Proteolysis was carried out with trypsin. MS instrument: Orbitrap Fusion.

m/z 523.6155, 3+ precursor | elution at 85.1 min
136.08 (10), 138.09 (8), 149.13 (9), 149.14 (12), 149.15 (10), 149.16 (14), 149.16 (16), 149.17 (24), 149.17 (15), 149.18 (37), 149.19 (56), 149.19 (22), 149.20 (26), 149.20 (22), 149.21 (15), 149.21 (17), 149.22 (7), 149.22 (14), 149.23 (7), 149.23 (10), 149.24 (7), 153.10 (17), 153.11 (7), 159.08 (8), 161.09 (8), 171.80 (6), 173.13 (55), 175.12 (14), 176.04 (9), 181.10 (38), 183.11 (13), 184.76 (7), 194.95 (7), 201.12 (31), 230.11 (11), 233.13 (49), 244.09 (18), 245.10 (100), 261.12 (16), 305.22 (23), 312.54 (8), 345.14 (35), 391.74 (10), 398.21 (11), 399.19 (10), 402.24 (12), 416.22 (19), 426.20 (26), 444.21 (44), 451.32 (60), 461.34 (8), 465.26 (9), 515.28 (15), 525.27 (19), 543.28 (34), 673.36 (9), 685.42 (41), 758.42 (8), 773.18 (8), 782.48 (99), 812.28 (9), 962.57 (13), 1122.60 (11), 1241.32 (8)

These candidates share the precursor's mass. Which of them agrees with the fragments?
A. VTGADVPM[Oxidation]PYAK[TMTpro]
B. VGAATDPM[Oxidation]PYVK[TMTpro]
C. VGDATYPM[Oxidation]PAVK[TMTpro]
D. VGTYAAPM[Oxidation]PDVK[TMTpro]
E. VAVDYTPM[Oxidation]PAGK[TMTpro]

VTGADVPM[Oxidation]PYAK[TMTpro], candidate A. Looking at matched b and y ions, we get 8 for A, 1 for B, 3 for C, 1 for D and 1 for E.

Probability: 99%
Interpreted peaks: 451.32 -> y1 | 685.42 -> y3 | 782.48 -> y4 | 391.74 -> y4(2+) | 465.26 -> y5(2+) | 201.12 -> b2 | 444.21 -> b5 | 543.28 -> b6 | 962.57 -> y6-CH4SO | 183.11 -> b2-H2O | 426.20 -> b5-H2O | 525.27 -> b6-H2O | 173.13 -> a2 | 416.22 -> a5 | 515.28 -> a6 | 230.11 -> int(TGA) | 244.09 -> int(GAD) | 345.14 -> int(TGAD) | 136.08 -> immonium Y | 305.22 -> tag ion